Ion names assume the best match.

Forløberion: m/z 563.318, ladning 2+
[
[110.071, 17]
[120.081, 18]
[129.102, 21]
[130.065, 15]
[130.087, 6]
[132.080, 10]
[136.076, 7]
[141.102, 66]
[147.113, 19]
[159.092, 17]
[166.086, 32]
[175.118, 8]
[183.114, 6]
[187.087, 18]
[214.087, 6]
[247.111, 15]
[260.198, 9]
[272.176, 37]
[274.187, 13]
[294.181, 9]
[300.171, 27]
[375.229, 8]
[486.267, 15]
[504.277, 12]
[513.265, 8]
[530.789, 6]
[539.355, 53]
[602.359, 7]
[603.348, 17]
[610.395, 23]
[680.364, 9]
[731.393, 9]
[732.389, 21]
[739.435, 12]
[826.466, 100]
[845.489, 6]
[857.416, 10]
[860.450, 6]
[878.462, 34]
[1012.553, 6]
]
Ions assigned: [(147.11, "y(1)"), (539.36, "y(5)"), (610.40, "y(6)"), (739.44, "y(7)"), (826.47, "y(8)"), (1012.55, "y(9)"), (300.17, "b(2)"), (129.10, "y(1)-18"), (130.09, "y(1)-17"), (272.18, "a(2)"), (294.18, "internal PPV"), (159.09, "immonium W")]
Rank 1: LWSEAPPVVK (confident, 99%)
Chemical formula: C54H84N12O14; Monoisotopic mass: 1124.6230 Da; Intensity explained: 45%; Observed mass: 1124.621 Da; Stretches of unproven order: P6-V9
Probable co-eluting peptide: NQEVASLSQEVETVR, charge 3, m/z 563.62; its peaks: y(1) 175.12, y(2) 274.19, y(4) 504.28, y(5) 603.35, y(6) 732.39, y(7) 860.45

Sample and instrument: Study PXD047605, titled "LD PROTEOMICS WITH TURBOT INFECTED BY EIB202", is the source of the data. Sample origin: Scophthalmus maximus. Protein cleavage by trypsin. Peptides were fragmented with HCD and the spectra were recorded on Q Exactive HF.